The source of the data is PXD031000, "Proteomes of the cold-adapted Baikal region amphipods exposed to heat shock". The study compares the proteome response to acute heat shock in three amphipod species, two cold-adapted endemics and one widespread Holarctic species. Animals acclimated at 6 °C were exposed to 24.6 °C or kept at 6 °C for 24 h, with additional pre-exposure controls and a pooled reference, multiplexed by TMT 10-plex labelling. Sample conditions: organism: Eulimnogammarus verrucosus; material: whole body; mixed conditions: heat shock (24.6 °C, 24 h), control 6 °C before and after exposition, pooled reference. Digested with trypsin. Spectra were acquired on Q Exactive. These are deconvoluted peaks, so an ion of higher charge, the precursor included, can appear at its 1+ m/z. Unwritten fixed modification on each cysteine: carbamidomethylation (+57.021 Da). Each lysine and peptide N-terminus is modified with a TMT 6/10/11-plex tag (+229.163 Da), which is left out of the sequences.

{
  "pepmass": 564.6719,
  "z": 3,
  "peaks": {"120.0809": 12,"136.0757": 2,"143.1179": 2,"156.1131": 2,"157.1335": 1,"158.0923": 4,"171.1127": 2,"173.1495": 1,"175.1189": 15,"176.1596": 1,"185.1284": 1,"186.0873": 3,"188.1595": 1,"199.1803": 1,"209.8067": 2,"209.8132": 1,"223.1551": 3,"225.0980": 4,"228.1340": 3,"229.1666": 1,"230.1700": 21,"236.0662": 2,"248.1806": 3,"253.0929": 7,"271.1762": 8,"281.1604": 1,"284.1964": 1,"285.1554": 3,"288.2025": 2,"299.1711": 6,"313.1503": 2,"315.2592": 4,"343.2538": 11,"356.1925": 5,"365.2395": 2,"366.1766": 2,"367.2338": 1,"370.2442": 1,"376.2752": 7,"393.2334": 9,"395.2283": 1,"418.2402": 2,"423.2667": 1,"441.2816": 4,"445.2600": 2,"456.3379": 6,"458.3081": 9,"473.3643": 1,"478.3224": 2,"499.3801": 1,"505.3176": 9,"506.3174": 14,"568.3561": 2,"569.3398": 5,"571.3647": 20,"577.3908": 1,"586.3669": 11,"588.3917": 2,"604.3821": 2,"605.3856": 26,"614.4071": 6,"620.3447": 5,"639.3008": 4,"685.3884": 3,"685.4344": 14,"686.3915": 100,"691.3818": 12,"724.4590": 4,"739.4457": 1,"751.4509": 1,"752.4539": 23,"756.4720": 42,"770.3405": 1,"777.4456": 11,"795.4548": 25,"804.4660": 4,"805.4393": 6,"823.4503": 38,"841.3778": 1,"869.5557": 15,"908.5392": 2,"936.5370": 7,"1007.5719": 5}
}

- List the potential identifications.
  LIDDHLAVQGIIR (confidence 0.99)

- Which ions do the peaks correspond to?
  143.1179	internal AV-CO
157.1335	internal LA-CO
158.0923	y1-NH3
171.1127	internal AV
175.1189	y1
185.1284	internal LA
186.0873	internal QG
225.0980	internal DH-CO
228.1340	internal VQ
230.1700	whole tag
253.0929	internal DH
271.1762	y2-NH3
284.1964	internal LAV
285.1554	internal VQG
288.2025	y2
299.1711	internal AVQ
315.2592	a1
343.2538	b1
356.1925	internal AVQG
366.1766	internal DHL
441.2816	y4-NH3
456.3379	b2
458.3081	y4
569.3398	y5-NH3
571.3647	b3
586.3669	y5
685.4344	y6
686.3915	b4
739.4457	y7-NH3
756.4720	y7
795.4548	a5
805.4393	b5-H2O
823.4503	b5
869.5557	y8
908.5392	a6
936.5370	b6
1007.5719	b7

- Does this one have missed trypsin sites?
  None were missed.